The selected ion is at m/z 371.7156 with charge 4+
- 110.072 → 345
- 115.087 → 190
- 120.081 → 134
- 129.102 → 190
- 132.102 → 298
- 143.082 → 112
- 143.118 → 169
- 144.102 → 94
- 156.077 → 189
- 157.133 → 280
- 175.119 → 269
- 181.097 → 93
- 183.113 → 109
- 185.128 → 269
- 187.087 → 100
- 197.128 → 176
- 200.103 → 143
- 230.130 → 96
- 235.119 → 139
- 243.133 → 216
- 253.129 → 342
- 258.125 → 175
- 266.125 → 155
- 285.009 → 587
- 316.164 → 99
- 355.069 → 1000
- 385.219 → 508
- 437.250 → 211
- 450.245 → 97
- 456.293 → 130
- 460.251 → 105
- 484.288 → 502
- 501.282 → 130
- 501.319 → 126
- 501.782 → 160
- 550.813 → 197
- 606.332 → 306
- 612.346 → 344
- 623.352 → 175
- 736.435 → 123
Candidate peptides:
#1 LAAQVGAHLLEKPH (0.99)
Modifications: none | Elemental formula: C67H110N20O18 | Cleavages seen: 8 of 13 | Neutral mass: 1482.833 Da | Peptide ends: one end was not made by the enzyme
Ions assigned:
110.072,imm. H
253.129,y2
157.133,a2
185.128,b2
437.250,y7 2+
550.813,y10 2+
156.077,y1
623.352,y5
501.782,y9 2+ iso1
266.125,internal GAH
235.119,y2-H2O
501.282,y9 2+
736.435,y6

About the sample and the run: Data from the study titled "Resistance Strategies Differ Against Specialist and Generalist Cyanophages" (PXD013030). Sample details: organism: Synechococcus; treatment: cyanophage infection. Digestion of the proteins employed trypsin. Data were collected with HCD fragmentation on Q Exactive.